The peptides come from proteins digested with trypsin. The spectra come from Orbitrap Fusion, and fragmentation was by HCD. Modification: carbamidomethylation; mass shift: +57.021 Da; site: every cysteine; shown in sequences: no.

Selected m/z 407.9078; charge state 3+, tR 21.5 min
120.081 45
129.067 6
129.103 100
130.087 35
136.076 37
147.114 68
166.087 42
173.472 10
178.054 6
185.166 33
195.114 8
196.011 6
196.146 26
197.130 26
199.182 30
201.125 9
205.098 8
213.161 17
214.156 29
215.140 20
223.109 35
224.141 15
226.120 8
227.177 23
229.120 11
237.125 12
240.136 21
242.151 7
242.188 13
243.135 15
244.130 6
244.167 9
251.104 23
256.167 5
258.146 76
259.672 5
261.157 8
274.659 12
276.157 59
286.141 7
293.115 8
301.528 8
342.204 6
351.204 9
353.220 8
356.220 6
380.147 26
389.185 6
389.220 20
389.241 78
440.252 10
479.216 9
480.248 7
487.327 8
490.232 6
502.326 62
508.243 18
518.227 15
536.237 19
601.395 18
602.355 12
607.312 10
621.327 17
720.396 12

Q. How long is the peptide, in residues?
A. Length: 10 residues.

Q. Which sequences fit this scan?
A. IKSYEVLLEK [0.99]

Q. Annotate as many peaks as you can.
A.
147.114	y1
276.157	y2
389.241	y3
502.326	y4
601.395	y5
242.188	b2
621.327	b5
720.396	b6
129.103	y1-18
130.087	y1-17
258.146	y2-18
342.204	EVL internal
356.220	LLE internal
380.147	SYE internal
479.216	SYEV internal
508.243	KSYE internal
136.076	immonium Y

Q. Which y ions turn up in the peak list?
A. y1, y2, y3, y4 and y5.

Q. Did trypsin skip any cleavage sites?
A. missed=1; after K2.

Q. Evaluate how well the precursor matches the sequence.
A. We calculate m/z 407.9078, so the error is -0.1 ppm.